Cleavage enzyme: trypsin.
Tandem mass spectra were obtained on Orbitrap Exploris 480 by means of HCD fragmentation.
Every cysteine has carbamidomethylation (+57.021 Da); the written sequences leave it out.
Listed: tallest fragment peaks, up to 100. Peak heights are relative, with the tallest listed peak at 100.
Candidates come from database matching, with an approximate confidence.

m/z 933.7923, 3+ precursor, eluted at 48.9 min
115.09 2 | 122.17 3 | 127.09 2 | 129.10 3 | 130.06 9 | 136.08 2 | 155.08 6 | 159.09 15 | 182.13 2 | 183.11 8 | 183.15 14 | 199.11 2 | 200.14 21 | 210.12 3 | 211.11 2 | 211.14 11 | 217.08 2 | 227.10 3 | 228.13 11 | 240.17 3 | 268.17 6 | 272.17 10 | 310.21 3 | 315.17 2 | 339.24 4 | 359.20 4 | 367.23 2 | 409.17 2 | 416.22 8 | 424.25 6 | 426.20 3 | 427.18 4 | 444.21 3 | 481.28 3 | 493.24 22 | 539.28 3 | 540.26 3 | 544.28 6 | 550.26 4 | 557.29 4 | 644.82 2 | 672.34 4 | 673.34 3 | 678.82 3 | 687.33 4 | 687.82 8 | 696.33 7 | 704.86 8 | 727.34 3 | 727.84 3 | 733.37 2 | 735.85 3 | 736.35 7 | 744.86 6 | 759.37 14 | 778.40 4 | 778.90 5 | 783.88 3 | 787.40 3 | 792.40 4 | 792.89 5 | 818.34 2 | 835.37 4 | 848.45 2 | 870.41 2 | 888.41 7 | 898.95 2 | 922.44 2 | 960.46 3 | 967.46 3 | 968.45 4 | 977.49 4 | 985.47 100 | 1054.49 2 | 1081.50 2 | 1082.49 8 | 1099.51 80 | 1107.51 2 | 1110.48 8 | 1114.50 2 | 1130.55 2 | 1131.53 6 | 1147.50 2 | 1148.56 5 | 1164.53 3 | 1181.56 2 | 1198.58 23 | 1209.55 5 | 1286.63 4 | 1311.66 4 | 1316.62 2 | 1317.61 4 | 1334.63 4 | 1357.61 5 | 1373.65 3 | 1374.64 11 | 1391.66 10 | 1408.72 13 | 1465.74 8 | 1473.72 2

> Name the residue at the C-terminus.
Arginine, written R.

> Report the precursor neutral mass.
Result 2798.355 Da; calc: (m/z − 1.00728) × 3.

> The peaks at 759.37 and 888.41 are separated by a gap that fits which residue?
The match is glutamate (E): gap 129.04, residue mass 129.04.

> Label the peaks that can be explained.
272.17 → y2 +PR
359.20 → y3 +S
416.22 → y4 +G
544.28 → y5 +Q
672.34 → y6 +Q
759.37 → y7 +S
888.41 → y8 +E
985.47 → y9 +P
493.24 → y9(2+)
1099.51 → y10 +N
550.26 → y10(2+)
1198.58 → y11 +V
1311.66 → y12 +L
1408.72 → y13 +P
704.86 → y13(2+)
1465.74 → y14 +G
733.37 → y14(2+)
1286.63 → y23(2+)
228.13 → b2 +QV
315.17 → b3 +S
444.21 → b4 +E
557.29 → b5 +L
848.45 → b7 +KY
977.49 → b8 +E
1148.56 → b10 +GN
1334.63 → b11 +W
1391.66 → b12 +G
696.33 → b12(2+)
744.86 → b13(2+) +P
870.41 → y8-H2O
967.46 → y9-H2O
968.45 → y9-NH3
1081.50 → y10-H2O
1082.49 → y10-NH3
1181.56 → y11-NH3
210.12 → b2-H2O
211.11 → b2-NH3
426.20 → b4-H2O
427.18 → b4-NH3
539.28 → b5-H2O
540.26 → b5-NH3
960.46 → b8-NH3
1130.55 → b10-H2O
1131.53 → b10-NH3
1316.62 → b11-H2O
1317.61 → b11-NH3
1373.65 → b12-H2O
1374.64 → b12-NH3
687.33 → b12-H2O(2+)
687.82 → b12-NH3(2+)
735.85 → b13-H2O(2+)
736.35 → b13-NH3(2+)
792.40 → b14-H2O(2+)
792.89 → b14-NH3(2+)
898.95 → b16-H2O(2+)
200.14 → a2
127.09 → int GP-CO
155.08 → int GP
183.15 → int PL-CO
199.11 → int PE-CO
211.14 → int PL
217.08 → int SE
227.10 → int PE
268.17 → int GPL
310.21 → int PLV
367.23 → int GPLV
424.25 → int PLVN
136.08 → immonium Y
159.09 → immonium W

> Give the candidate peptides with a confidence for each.
1) QVSELKYEGNWGPLVNPESQQGSPR (prob. 0.99)

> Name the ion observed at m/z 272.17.
The ion y2 gives the peak at m/z 272.17; it corresponds to the last 2 residues (PR), charge 1+.

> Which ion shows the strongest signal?
m/z 985.47 is assigned as y9, that is, the last 9 residues (PESQQGSPR), charge 1+.